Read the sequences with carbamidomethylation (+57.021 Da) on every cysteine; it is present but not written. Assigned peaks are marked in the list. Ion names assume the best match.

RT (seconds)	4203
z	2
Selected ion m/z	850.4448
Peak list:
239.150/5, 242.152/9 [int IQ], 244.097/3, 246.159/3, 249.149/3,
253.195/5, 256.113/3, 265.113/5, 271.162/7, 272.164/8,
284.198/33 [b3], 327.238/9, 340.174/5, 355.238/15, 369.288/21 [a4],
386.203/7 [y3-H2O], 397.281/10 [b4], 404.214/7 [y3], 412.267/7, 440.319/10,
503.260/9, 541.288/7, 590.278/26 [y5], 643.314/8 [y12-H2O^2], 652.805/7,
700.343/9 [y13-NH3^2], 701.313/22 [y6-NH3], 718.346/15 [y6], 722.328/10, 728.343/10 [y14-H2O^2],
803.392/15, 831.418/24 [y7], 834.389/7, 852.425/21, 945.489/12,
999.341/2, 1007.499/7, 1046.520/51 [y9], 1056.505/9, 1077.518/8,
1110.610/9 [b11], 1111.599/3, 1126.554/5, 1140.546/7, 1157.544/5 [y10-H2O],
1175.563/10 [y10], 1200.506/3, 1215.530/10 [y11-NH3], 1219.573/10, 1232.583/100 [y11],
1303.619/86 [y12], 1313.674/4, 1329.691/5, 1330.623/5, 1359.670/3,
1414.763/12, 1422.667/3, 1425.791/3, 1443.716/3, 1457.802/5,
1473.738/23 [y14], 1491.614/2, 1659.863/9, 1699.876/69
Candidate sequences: {"LIGLAGETNIQGEEQK": "very high, 99%"}
Calculated mass: 1698.8788 Da; Explained intensity: 58%; Observed mass: 1698.875 Da; Residues the ladder does not order: T8-N9, G12-E13, E14-K16

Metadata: Derived from Arabidopsis thaliana. Experimental condition: genotype: wild type; material: leaf; treatment: abscisic acid; time: 3 h; medium: soil; extract: persulfidated proteins (tag-switch, streptavidin enrichment). The sample was digested using trypsin. Instrument for these spectra: TripleTOF 5600.